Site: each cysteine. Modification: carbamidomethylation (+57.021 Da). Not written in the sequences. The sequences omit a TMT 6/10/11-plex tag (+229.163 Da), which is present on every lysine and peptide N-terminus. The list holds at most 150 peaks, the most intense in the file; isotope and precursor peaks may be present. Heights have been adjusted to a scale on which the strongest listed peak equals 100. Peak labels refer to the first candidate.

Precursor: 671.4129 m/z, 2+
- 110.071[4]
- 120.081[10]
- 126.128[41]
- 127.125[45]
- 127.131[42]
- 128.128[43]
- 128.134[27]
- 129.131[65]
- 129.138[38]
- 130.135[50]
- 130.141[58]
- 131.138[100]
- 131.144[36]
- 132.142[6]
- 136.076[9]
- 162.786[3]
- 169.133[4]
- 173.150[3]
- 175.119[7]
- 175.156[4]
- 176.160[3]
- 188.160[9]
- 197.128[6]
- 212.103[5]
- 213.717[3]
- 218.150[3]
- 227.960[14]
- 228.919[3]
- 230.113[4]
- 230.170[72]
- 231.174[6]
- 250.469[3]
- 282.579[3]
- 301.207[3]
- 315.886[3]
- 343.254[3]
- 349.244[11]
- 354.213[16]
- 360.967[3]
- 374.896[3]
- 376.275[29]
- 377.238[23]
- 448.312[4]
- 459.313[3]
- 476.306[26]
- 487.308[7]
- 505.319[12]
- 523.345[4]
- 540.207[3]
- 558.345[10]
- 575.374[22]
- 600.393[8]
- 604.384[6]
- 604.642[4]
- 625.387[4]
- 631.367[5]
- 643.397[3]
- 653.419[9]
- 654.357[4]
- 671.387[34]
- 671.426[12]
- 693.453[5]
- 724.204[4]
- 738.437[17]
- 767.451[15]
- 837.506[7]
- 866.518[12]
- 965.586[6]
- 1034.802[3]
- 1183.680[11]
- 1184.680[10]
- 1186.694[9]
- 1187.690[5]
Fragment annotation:
y1 +K 376.275
y2 +E 505.319
y3 +V 604.384
y4 +Y 767.451
y5 +V 866.518
y6 +V 965.586
b1 +F 377.238
b2 +V 476.306
b3 +V 575.374
b4 +Y 738.437
b5 +V 837.506
y2-H2O 487.308
a1 349.244
a2 448.312
F immonium 120.081
Y immonium 136.076
tag ion 230.170
reporter 126.128
reporter 127.125
reporter 127.131
reporter 128.128
reporter 128.134
reporter 129.131
reporter 129.138
reporter 130.135
reporter 130.141
reporter 131.138
reporter 131.144
reporter M+1 132.142
tag ion M+1 231.174
Shortlist: {"FVVYVEK": "99%"}
Modified residues: only the fixed ones | Molecular formula: C60[13C]8H106N10[15N]2O15 | Calculated mass: 1340.8110 Da | Precursor mass error: +0.2 ppm | Explained intensity: 76% | Bond coverage: 6 of 6 | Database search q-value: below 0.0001 | Protein: GEO07453p1 (RpL26, Q9VVU2) | Residues: 78-84

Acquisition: The biological source of the sample is Drosophila melanogaster. The sample: material: embryos; time: 18-24 h after egg laying; extract: anti-HA immunoprecipitation; mixed conditions: BRWD3-HA IP and Oregon-R control IP, 3 replicates each. Protein cleavage by trypsin. Tandem mass spectra were obtained on Orbitrap Fusion by means of HCD fragmentation.